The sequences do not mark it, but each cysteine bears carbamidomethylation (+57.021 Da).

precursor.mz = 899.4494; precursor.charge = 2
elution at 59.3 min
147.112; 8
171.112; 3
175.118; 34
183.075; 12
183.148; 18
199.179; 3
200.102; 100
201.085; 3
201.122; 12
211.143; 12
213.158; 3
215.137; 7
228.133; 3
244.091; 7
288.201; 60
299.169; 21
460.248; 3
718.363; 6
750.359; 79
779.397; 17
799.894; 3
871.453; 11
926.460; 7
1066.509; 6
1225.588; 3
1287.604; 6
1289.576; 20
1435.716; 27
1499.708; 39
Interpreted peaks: y1 175.12 | y2 288.20 | y4 460.25 | y7 779.40 | y8 926.46 | y11 1289.58 | y13 1499.71 | y13^2 750.36 | y14^2 799.89 | b2 200.10 | b3 299.17 | y13-CH4SO 1435.72 | y13-CH4SO^2 718.36 | b2-NH3 183.08 | int PL-CO 183.15 | int LS 201.12 | int PL 211.14 | int QV 228.13
Leading candidate: AQVPLSEM(+15.99)FGYVGDLR
Confidence in the match: 99%
Not ruled out: none close
Mods: oxidation on M8 | Monoisotopic mass: 1796.8767 Da | Mass error: +4.2 ppm | Explained intensity: 89% | Bond coverage: 8 of 15 | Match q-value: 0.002 | Observed mass: 1796.884 Da | Order taken from the database: A1-Q2, P4-L5, S6-M8, G10-V12, G13-D14

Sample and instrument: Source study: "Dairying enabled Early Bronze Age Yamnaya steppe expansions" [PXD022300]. Experimental condition: organism: Homo sapiens; material: dental calculus (ancient). The sample was digested using trypsin. Acquired on Q Exactive HF.